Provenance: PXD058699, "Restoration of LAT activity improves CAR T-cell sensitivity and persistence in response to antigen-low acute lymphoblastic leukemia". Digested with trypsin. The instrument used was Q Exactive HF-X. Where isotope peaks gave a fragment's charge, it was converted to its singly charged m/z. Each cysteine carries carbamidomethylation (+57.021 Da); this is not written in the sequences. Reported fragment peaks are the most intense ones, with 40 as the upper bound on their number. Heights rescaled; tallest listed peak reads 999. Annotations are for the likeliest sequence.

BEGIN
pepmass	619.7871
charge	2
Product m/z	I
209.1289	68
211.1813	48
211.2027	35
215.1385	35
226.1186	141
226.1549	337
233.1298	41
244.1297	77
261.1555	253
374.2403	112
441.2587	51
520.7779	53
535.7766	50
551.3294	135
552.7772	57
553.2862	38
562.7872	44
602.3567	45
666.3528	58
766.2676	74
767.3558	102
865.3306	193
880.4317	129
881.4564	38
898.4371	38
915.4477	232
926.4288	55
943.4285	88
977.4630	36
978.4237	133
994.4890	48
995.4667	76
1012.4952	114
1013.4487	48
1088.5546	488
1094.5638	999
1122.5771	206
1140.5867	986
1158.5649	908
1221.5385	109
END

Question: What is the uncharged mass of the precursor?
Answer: 1237.560 Da [(m/z − 1.00728) × 2].

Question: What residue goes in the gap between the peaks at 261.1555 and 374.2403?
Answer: The residue matching the gap of 113.0848 is leucine or isoleucine (L/I), residue mass 113.0841.

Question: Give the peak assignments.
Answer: 261.16 is y2 +NK | 374.24 is y3 +L | 602.36 is y5 +EV | 226.15 is b2 +KP | 766.27 is b6 | 865.33 is b7 +V | 978.42 is b8 +L | 244.13 is y2-NH3 | 915.45 is y8-H3PO4 | 1012.50 is y9-H3PO4 | 209.13 is b2-NH3 | 767.36 is b7-H3PO4 | 880.43 is b8-H3PO4 | 994.49 is b9-H3PO4

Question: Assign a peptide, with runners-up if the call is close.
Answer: KPS[Phospho]EDEVLNK (almost certain, 99%)

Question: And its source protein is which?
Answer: EH domain-binding protein 1 (EHBP1, Q8NDI1), residues 1056 to 1065.

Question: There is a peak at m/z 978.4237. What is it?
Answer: You are looking at b8 at m/z 978.4237, which corresponds to the first 8 residues (KPSEDEVL), charge 1+.

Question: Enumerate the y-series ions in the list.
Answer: y2, y3 and y5.

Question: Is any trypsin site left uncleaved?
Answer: None.